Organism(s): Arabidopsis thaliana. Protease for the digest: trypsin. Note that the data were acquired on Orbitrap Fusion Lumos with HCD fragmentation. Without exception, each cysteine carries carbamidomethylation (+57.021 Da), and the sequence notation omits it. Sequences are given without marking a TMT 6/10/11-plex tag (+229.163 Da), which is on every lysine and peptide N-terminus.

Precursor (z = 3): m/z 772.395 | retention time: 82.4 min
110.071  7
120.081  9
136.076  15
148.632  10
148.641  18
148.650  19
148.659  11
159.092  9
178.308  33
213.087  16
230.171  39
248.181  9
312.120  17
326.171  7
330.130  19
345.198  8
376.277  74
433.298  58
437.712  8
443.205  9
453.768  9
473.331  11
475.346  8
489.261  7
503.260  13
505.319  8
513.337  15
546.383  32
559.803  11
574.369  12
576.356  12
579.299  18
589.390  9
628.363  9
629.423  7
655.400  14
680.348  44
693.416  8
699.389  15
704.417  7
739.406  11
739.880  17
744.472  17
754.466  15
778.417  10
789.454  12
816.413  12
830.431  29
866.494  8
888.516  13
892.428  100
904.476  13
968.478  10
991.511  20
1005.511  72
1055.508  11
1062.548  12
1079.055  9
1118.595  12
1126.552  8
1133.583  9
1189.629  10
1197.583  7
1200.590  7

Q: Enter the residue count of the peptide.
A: 17 residues in total.

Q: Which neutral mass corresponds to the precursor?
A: Computed: 2314.163 Da. Method: (m/z − 1.00728) × 3.

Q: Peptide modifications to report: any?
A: Yes, as follows: oxidation on M14.

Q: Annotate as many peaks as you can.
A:
| m/z | ion |
|---|---|
| 376.277 | y1 +K |
| 433.298 | y2 +G |
| 546.383 | y3 +L |
| 693.416 | y4 +M[+15.9949] |
| 968.478 | y6 +DC |
| 1055.508 | y7 +S |
| 1126.552 | y8 +A |
| 1197.583 | y9 +A |
| 345.198 | b1 +D |
| 579.299 | b3 +AY |
| 680.348 | b4 +T |
| 892.428 | b6 +PD |
| 1005.511 | b7 +I |
| 1118.595 | b8 +I |
| 1189.629 | b9 +A |
| 629.423 | y4-CH4SO |
| 789.454 | y5-CH4SO |
| 904.476 | y6-CH4SO |
| 991.511 | y7-CH4SO |
| 1062.548 | y8-CH4SO |
| 1133.583 | y9-CH4SO |
| 213.087 | int. PD |
| 326.171 | int. PDI |
| 136.076 | Y immonium |
| 230.171 | tag ion |

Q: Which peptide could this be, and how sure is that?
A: DAYTPDIIAASDCM[+15.9949]LGK, 0.99

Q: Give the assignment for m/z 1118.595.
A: The ion b8 accounts for m/z 1118.595: the first 8 residues (DAYTPDII), charge 1+.

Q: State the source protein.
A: L-arabinokinase (ARA1, O23461), residues 321 to 337; it is shared, with other genes numbering 3.